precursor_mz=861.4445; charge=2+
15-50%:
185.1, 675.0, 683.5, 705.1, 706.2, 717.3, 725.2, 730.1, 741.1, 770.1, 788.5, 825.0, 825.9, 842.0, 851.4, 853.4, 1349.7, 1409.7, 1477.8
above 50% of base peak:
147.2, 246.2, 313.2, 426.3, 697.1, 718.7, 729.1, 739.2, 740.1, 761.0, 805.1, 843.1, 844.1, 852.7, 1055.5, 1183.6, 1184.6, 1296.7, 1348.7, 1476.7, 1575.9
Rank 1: IAQLLQWEQSEQVK, carrying a sodium ion in place of a proton (+21.982 Da) at an undetermined site
Reliability: 0.90
Measured neutral mass: 1720.874 Da
Fragment annotation:
- 147.2: y(1)
- 185.1: b(2)
- 246.2: y(2)
- 313.2: b(3)
- 426.3: b(4)
- 805.1: y(13)++
- 852.7: p-H2O++
- 1055.5: y(8)
- 1183.6: y(9)
- 1184.6: y(9) isotope
- 1296.7: y(10)
- 1348.7: b(11)
- 1349.7: b(11) isotope
- 1409.7: y(11)
- 1476.7: b(12)
- 1477.8: b(12) isotope
- 1575.9: b(13)

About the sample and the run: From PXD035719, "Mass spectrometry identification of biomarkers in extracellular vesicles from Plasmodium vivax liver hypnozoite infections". Recorded for this sample: material: plasma extracellular vesicles. For digestion, trypsin was used. Acquired on Orbitrap Fusion Lumos with HCD. The fragment scans are low resolution (about ±0.5 m/z).